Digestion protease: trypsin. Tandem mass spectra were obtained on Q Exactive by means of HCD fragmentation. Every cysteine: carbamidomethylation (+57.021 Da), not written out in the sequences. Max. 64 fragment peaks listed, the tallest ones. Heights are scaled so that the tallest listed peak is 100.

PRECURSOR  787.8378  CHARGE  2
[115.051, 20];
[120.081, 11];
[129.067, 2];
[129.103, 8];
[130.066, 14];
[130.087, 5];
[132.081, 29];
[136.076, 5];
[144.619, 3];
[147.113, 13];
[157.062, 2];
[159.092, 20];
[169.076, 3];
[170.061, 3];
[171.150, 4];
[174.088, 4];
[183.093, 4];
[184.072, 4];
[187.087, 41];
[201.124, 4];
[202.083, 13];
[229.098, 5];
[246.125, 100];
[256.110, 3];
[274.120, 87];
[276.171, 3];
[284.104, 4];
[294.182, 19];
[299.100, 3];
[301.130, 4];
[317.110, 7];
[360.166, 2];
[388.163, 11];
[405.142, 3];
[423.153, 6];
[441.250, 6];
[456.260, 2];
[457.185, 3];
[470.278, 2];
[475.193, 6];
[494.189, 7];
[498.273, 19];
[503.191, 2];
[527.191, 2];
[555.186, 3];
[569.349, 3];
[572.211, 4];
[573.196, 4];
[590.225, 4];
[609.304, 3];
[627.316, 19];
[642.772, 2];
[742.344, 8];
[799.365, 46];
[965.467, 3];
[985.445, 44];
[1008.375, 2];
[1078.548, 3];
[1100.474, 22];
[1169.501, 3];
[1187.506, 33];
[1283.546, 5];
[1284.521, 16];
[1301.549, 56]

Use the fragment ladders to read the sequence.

Charge 2+ and m/z 787.8378 put the neutral mass of the precursor at 1573.661 Da.

y ladder, read from the C-terminal end, beginning with water plus a proton (19.018):
y1 147.113: +128.095 = K
y2 294.182: +147.069 = F
y3 441.250: +147.068 = F
y4 498.273: +57.023 = G
y5 627.316: +129.043 = E
y6 742.344: +115.028 = D
y7 799.365: +57.021 = G
y8 985.445: +186.080 = W
y9 1100.474: +115.029 = D
y10 1187.506: +87.032 = S
y11 1301.549: +114.043 = N
Mass difference, last y ion to MH+: 273.12 = tentatively C(+57.02) + L/I, or S + W, order unknown

The b ions, taken from the N-terminus, build up from a proton (1.007):
b2 274.120: +273.113 = tentatively C(+57.02) + L/I, or S + W, order unknown
b3 388.163: +114.043 = N
b4 475.193: +87.030 = S
b5 590.225: +115.032 = D

Sequence with mass gaps: [273.113]NSDWGDEGFFK.

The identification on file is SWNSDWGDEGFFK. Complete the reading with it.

SW accounts for the 273.113 gap (calc. 273.111).
The whole peptide comes to 1573.647 Da, against 1573.661 measured.

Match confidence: 0.99
Annotation:
147.113 → y1
294.182 → y2
441.250 → y3
498.273 → y4
627.316 → y5
742.344 → y6
799.365 → y7
985.445 → y8
1100.474 → y9
1187.506 → y10
1301.549 → y11
274.120 → b2
388.163 → b3
475.193 → b4
590.225 → b5
129.103 → y1-H2O
130.087 → y1-NH3
276.171 → y2-H2O
609.304 → y5-H2O
1169.501 → y10-H2O
1283.546 → y11-H2O
1284.521 → y11-NH3
256.110 → b2-H2O
457.185 → b4-H2O
572.211 → b5-H2O
573.196 → b5-NH3
246.125 → a2
360.166 → a3
174.088 → internal-NS-CO
184.072 → internal-NS-H2O
202.083 → internal-NS
299.100 → internal-NSD-H2O
301.130 → internal-WN
317.110 → internal-NSD
503.191 → internal-WNSD
120.081 → imm F
159.092 → imm W